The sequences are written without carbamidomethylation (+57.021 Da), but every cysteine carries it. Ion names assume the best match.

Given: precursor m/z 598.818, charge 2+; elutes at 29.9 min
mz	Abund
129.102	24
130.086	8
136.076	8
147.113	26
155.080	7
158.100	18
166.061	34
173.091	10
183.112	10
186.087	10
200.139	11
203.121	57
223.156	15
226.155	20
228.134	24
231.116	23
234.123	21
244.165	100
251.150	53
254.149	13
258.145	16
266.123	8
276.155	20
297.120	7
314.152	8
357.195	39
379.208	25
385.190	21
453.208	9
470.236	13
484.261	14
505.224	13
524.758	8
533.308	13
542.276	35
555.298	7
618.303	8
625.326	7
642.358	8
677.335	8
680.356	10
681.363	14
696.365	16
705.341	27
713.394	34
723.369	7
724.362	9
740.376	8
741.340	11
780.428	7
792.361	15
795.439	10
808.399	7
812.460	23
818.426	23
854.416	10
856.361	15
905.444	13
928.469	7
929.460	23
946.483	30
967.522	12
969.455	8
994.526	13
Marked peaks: {"y1-18": 129.102, "y1-17": 130.086, "y1": 147.113, "a2": 223.156, "internal LGG": 228.134, "b2": 251.150, "y2-18": 258.145, "y2": 276.155, "b3": 379.208, "y5": 505.224, "y10^2": 542.276, "y6": 618.303, "y7": 705.341, "y8": 818.426, "y9-18": 928.469, "y9-17": 929.460, "y9": 946.483}
Sequences that fit:
1. IHQISLGGDEK - 99%
Modified residues: none
Molecular formula: C51H85N15O18
Calculated mass: 1195.6197 Da
Intensity explained: 33%
Bonds covered: 8 of 10
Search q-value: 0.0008
Protein match: Propionyl CoA carboxylase beta subunit (lpg1827, Q5ZUH1)
Location: 33-43
Neutral mass: 1195.621 Da
Residues whose order the peaks leave open: G7-D9

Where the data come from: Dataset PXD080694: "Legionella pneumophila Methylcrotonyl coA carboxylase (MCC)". Organisms in this study: Legionella pneumophila subsp. pneumophila and Legionella pneumophila subsp. pneumophila str. Philadelphia 1. Recorded for this sample: strain: Philadelphia 1 (ATCC 33152); extract: StrepXT affinity purification, SDS-PAGE gel band. Proteolysis: trypsin. Data were collected on Orbitrap Exploris 240.